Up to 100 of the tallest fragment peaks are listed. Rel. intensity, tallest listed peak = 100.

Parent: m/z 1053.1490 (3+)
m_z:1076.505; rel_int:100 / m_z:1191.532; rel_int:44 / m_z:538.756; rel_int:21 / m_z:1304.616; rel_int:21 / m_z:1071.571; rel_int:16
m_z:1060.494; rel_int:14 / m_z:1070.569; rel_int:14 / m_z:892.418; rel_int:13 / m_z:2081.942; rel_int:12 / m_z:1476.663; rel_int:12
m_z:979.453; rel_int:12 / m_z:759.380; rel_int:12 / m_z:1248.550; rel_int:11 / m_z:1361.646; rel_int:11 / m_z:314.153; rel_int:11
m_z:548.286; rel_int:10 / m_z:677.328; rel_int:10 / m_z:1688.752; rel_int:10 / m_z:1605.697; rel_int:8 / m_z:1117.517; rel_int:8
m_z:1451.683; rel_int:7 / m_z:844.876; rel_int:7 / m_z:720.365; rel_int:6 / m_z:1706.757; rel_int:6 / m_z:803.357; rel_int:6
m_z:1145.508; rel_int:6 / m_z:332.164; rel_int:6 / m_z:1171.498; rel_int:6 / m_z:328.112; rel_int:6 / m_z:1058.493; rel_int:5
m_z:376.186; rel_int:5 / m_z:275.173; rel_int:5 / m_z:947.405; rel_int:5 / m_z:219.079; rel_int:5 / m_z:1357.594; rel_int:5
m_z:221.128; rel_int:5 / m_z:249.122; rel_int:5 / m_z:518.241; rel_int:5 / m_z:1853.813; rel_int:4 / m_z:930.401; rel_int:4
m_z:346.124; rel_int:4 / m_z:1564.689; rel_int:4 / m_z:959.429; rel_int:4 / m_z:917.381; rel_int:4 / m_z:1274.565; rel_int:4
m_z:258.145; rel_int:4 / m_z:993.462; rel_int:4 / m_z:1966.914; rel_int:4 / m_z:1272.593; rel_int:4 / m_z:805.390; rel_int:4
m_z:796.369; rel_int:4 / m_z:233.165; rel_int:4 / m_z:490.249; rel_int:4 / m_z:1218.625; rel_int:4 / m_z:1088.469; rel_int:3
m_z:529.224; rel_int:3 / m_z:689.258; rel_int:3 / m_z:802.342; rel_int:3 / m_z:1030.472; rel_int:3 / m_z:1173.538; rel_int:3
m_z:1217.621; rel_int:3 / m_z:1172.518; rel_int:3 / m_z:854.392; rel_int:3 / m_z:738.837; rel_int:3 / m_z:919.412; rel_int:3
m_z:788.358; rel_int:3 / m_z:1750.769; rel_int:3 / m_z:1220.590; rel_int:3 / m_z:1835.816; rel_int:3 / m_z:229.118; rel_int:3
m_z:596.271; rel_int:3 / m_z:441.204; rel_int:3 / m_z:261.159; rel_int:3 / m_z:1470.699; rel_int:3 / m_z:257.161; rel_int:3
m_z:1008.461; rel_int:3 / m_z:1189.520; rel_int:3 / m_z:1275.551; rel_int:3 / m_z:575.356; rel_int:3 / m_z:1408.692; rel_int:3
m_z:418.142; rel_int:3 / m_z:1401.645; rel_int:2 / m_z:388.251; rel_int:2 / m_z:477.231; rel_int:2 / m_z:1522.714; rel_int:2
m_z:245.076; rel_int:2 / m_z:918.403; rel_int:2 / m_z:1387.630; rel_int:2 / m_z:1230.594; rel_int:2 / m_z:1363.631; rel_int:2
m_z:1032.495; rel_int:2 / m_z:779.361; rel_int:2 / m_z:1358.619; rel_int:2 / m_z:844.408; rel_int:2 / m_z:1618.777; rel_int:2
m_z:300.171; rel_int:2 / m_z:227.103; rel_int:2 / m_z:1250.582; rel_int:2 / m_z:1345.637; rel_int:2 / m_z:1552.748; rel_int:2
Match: MSLWYEHLGMLDETFLDPSSQEC(cam)IQK
Probability correct: 99%
Lower-ranked matches: none in contention
Formula: C139H209N33O45S3 | Calculated monoisotopic mass: 3156.4242 Da | Share of listed intensity explained: 74% | Backbone bonds with an ion: 21 of 25 | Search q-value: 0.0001 | Observed mass: 3156.425 Da
Matched peaks:
219.08,b2
221.13,TF-CO internal
229.12,LD internal
233.17,FL-CO internal
245.08,DE internal
249.12,TF internal
257.16,y2-H2O
258.15,y2-NH3
261.16,FL internal
275.17,y2
300.17,LW internal
314.15,b3-H2O
328.11,DET-H2O internal
332.16,b3
346.12,DET internal
376.19,FLD internal
388.25,y3
418.14,QEC(cam) internal
477.23,TFLD internal
490.25,a4
518.24,b4
529.22,PSSQE internal
538.76,y9²⁺
548.29,y4
596.27,y10²⁺
677.33,y5
689.26,PSSQEC(cam) internal
738.84,b12²⁺
788.36,y6-NH3
803.36,b13²⁺
805.39,y6
844.88,b14-H2O²⁺
892.42,y7
918.40,b15-H2O²⁺
919.41,a7
947.41,b7
979.45,y8
1032.50,a8
1058.49,y9-H2O
1060.49,b8
1076.51,y9
1117.52,b9
1173.54,y10-H2O
1191.53,y10
1248.55,b10
1304.62,y11
1361.65,b11
1451.68,y12
1476.66,b12
1552.75,y13
1605.70,b13
1688.75,b14-H2O
1706.76,b14
1835.82,b15-H2O
1853.81,b15
1966.91,b16
2081.94,b17

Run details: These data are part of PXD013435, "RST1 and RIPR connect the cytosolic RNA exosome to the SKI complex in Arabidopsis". The sample is from Arabidopsis thaliana. Flower buds lysed in Tris/NaCl/Triton buffer; anti-GFP (or anti-HA control) magnetic microbead IP on MACS columns; on-bead elution, trypsin digestion; nanoLC-MS/MS on EASY-nLC 1000 with Q Exactive Plus. Protein digestion was performed with trypsin.